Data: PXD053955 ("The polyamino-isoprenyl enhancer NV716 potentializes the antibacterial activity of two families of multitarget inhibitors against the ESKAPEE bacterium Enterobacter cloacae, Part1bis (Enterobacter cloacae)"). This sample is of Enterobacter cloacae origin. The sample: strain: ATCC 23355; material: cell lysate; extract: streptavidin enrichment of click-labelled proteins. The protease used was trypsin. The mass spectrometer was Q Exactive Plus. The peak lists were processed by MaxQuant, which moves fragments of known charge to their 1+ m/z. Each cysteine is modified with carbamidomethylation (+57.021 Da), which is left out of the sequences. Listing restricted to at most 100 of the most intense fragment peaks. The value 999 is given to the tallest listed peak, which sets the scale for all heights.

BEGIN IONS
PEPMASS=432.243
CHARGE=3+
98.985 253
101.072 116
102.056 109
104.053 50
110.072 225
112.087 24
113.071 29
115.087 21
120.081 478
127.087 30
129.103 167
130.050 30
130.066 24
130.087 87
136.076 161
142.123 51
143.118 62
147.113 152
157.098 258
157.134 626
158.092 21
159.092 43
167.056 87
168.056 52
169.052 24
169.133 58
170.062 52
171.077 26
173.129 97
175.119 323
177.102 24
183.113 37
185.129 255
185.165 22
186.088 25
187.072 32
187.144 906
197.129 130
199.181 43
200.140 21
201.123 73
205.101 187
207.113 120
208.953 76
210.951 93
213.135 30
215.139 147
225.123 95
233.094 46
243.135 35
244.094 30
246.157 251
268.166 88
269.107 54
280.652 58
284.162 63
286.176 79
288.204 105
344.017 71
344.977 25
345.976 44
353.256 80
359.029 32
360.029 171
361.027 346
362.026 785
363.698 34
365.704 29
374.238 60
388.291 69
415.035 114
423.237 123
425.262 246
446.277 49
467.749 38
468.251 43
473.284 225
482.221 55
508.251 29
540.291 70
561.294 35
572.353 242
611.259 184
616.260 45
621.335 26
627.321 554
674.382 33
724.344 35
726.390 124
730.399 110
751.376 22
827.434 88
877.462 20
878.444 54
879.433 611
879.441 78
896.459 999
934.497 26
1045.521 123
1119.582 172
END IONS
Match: TALLELNDIHR (85%)
Modified residues: none
Molecular formula: C56H95N17O18
Calculated monoisotopic mass: 1293.7041 Da
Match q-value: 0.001
Source protein: Macrolide ABC transporter ATP-binding protein/permease MacB (DA103_12145, A0A2T4Y0C2)
Protein positions: 2-12
Taxon: Enterobacter cloacae
Measured neutral mass: 1293.707 Da
Ion assignments: 175.119 is y1+ +R; 425.262 is y3+ +IH; 213.135 is y3++; 540.291 is y4+ +D; 896.459 is y7+ +ELN; 286.176 is b3+ +TAL; 158.092 is y1-NH3+; 878.444 is y7-H2O+; 879.433 is y7-NH3+; 268.166 is b3-H2O+; 102.056 is Imm-E; 110.072 is Imm-H; 112.087 is Imm-R-NH3